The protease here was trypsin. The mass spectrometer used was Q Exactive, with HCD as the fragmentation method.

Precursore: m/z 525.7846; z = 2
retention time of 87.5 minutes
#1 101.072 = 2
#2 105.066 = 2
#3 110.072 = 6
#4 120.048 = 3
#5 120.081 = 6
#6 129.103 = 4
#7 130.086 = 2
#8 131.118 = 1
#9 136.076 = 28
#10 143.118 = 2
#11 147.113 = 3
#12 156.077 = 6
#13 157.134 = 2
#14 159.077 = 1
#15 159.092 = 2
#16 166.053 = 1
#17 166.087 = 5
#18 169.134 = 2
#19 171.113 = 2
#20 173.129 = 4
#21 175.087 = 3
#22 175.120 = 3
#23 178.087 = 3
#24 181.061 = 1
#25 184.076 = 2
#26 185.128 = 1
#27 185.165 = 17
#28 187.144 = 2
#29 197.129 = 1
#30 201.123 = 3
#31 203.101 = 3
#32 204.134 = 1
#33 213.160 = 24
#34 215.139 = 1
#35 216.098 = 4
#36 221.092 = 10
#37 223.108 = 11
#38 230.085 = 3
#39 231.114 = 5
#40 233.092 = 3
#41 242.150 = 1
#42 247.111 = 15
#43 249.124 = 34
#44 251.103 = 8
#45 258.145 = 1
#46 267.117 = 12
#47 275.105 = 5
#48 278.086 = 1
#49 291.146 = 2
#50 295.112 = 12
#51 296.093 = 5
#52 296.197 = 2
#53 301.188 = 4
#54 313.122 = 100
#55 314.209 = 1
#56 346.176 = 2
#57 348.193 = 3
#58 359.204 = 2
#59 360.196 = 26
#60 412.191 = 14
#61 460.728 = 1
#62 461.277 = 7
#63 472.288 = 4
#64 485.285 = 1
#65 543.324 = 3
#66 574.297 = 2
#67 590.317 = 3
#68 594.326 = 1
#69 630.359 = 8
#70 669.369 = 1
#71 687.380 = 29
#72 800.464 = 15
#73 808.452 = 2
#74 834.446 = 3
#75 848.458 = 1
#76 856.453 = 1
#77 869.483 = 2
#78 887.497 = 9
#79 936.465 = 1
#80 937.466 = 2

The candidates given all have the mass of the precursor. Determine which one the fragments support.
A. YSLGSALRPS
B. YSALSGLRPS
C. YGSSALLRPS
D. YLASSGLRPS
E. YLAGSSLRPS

Candidate A. Matching the b and y ions to the spectrum gives 10 for A, 7 for B, 6 for C, 6 for D and 6 for E.

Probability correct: 99%
What each peak is: y2 (203.10), y3 (359.20), y4 (472.29), y5 (543.32), y6 (630.36), y7 (687.38), y8 (800.46), y9 (887.50), b2 (251.10), b8 (848.46), y7-H2O (669.37), y9-H2O (869.48), b2-H2O (233.09), b3-H2O (346.18), a2 (223.11), GSA internal (216.10), SLG internal (258.15), immonium Y (136.08)